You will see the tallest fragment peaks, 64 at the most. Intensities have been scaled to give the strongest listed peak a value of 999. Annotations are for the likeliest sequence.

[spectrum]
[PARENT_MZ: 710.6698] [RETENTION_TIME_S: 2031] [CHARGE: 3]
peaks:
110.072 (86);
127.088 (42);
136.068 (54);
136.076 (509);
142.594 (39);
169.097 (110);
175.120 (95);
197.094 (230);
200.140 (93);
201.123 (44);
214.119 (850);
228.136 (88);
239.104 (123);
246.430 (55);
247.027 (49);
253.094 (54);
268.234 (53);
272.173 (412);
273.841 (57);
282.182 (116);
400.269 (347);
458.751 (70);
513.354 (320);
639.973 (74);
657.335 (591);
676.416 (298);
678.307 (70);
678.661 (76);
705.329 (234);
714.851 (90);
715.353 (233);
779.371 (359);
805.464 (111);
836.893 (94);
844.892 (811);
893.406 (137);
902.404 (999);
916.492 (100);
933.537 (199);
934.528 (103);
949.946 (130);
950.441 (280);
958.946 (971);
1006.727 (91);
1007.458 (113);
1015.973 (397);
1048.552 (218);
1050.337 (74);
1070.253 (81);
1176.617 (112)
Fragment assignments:
175.120: y1 +R
272.173: y2 +P
400.269: y3 +K
513.354: y4 +I
676.416: y5 +Y
805.464: y6 +E
1048.552: y8 +DQ
1176.617: y9 +Q
657.335: y10^2+ +H
714.851: y11^2+ +D
779.371: y12^2+ +E
844.892: y13^2+ +M
902.404: y14^2+ +D
958.946: y15^2+ +L
1015.973: y16^2+ +N
214.119: b2 +VN
916.492: y7-NH3
458.751: y7-NH3^2+
893.406: y14-H2O^2+
949.946: y15-H2O^2+
950.441: y15-NH3^2+
1007.458: y16-NH3^2+
197.094: b2-NH3
200.140: NL-CO internal
228.136: NL internal
253.094: DH internal
110.072: imm(H)
136.076: imm(Y)
Ranking: {"VNLDMEDHQDQEYIKPR": "secure, 99%"}
PTMs: none | Formula: C90H140N26O32S | Calculated monoisotopic mass: 2128.9848 Da | Precursor mass error: +1.3 ppm | Backbone bonds with an ion: 15 of 16 | Source protein: UBX domain-containing protein 2B (UBXN2B, Q14CS0) | Residues: 193-209 | Neutral mass: 2128.988 Da | Order taken from the database: D10-Q11

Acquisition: The origin of the sample is Homo sapiens. Note that fragmentation was by HCD.